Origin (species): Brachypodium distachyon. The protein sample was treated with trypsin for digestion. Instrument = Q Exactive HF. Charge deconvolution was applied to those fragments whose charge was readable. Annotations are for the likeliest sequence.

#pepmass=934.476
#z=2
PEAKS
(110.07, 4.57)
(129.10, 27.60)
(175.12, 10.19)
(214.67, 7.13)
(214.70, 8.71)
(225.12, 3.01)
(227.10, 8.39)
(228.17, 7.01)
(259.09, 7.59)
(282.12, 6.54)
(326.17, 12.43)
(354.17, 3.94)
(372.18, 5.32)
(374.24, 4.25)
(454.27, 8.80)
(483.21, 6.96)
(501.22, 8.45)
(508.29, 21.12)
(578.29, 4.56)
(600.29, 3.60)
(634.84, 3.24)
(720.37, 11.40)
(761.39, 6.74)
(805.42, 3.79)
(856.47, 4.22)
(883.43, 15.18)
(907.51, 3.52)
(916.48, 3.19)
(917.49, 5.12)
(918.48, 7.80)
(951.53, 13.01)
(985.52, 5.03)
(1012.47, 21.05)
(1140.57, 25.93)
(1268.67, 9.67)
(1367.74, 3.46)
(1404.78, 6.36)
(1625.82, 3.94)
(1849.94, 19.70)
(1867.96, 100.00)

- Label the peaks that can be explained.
  175.12 y1 +R; 508.29 y4 +AYV; 720.37 y6 +PD; 883.43 y7 +Y; 1012.47 y8 +E; 1140.57 y9 +K; 1268.67 y10 +K; 634.84 y10++; 1367.74 y11 +V; 1625.82 y13 +EE; 372.18 b3 +ELE; 501.22 b4 +E; 600.29 b5 +V; 856.47 b7 +KK; 985.52 b8 +E; 225.12 b2-H2O; 354.17 b3-H2O; 483.21 b4-H2O

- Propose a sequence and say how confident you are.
    ELEEVKKEYPDAYVR (99%)

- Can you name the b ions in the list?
  b3, b4, b5, b7 and b8.

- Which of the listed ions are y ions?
  y1, y4, y6, y7, y8, y9, y10, y11 and y13.

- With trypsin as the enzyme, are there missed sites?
  The enzyme failed to cut after K6 and K7, giving a count of 2.

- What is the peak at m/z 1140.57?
  What appears at m/z 1140.57 is y9, namely the last 9 residues (KEYPDAYVR), charge 1+.